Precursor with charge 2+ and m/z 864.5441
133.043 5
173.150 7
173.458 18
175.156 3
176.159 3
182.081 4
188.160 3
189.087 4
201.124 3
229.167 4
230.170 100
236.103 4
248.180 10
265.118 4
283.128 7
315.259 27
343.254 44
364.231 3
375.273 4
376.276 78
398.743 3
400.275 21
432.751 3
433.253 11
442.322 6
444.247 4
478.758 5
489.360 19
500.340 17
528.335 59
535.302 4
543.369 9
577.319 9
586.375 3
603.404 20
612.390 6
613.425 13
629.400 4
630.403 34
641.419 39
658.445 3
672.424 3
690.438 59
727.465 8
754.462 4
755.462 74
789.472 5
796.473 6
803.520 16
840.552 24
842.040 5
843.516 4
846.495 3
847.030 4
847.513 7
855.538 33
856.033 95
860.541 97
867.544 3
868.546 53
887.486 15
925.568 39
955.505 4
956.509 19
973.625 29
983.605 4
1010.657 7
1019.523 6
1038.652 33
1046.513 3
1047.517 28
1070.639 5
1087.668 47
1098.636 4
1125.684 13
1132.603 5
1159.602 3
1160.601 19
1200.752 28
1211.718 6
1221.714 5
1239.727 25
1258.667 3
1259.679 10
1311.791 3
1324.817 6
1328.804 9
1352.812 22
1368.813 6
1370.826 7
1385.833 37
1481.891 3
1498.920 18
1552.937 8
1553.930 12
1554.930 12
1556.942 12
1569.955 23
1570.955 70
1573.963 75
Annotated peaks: 376.276 y1 +K(+229.16) | 489.360 y2 +I | 603.404 y3 +N | 690.438 y4 +S | 803.520 y5 +I | 860.541 y6 +G | 973.625 y7 +I | 1087.668 y8 +N | 1200.752 y9 +L | 1328.804 y10 +Q | 1385.833 y11 +G | 343.254 b1 +(+229.16)-L | 400.275 b2 +G | 528.335 b3 +Q | 641.419 b4 +L | 755.462 b5 +N | 868.546 b6 +I | 925.568 b7 +G | 1038.652 b8 +I | 1125.684 b9 +S | 1239.727 b10 +N | 1352.812 b11 +I | 586.375 y3-NH3 | 672.424 y4-H2O | 843.516 y6-NH3 | 1070.639 y8-NH3 | 1311.791 y10-NH3 | 1368.813 y11-NH3 | 1221.714 b10-H2O | 315.259 a1 | 500.340 a3 | 613.425 a4 | 727.465 a5 | 840.552 a6 | 1010.657 a8 | 1324.817 a11 | 855.538 parent-H2O 2+ | 856.033 parent-NH3 2+ | 201.124 internal-IS | 230.170 intact tag
Proposed peptide: (+229.16)-LGQLNIGISNIK(+229.16)
Match confidence: 99%
Modified residues: a TMT 6/10/11-plex tag on the N-terminus and a TMT 6/10/11-plex tag on K12 | Calculated mass: 1727.0711 Da | Intensity explained: 67% | Backbone bonds with an ion: 11 of 11 | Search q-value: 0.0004 | Order taken from the database: none

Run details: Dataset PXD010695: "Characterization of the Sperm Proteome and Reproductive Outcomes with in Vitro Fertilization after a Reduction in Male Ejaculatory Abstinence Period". The sample was sourced from Homo sapiens. Sample details: material: sperm from semen; clinical group: normal. Cleaved with trypsin. Spectra from Orbitrap Fusion, fragmentation method HCD.